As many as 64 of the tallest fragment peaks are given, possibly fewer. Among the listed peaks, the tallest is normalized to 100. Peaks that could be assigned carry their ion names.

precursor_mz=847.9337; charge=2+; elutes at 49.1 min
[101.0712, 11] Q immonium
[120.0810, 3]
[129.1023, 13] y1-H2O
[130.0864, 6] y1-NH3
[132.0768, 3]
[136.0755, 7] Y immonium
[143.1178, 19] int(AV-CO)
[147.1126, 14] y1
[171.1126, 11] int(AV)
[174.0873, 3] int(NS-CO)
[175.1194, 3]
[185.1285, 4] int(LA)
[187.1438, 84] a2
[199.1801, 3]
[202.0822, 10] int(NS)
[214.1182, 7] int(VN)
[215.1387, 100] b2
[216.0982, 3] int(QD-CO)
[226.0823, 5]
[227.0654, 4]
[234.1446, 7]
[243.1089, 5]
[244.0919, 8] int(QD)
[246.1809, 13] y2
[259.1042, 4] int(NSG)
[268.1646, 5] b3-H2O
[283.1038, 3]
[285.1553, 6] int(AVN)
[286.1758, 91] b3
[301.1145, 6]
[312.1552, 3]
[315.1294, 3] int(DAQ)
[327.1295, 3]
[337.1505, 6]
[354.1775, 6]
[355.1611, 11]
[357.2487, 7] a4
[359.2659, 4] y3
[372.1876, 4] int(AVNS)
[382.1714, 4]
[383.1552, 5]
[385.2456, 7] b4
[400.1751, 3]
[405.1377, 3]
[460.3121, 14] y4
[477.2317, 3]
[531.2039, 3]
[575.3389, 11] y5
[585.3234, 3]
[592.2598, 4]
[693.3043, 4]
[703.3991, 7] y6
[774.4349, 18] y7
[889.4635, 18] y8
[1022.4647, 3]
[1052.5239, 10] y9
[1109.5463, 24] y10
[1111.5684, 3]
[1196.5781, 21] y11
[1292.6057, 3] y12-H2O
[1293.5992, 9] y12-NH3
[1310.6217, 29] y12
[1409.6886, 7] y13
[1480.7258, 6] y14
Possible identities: {"TLAVNSGYDAQDTIVK": "very high"}
Modifications: none
Formula: C73H119N19O27
Explained intensity: 85%
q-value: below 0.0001
Source protein: Chaperonin containing TCP1 subunit 6 (CCT6, Q9VXQ5)
Protein positions: 452-467
Organism: Drosophila melanogaster
Order not fixed by the main ion series: T1-L2

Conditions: Species of origin: Drosophila melanogaster. Cleavage enzyme: trypsin. The instrument was Q Exactive, and the fragmentation method was HCD.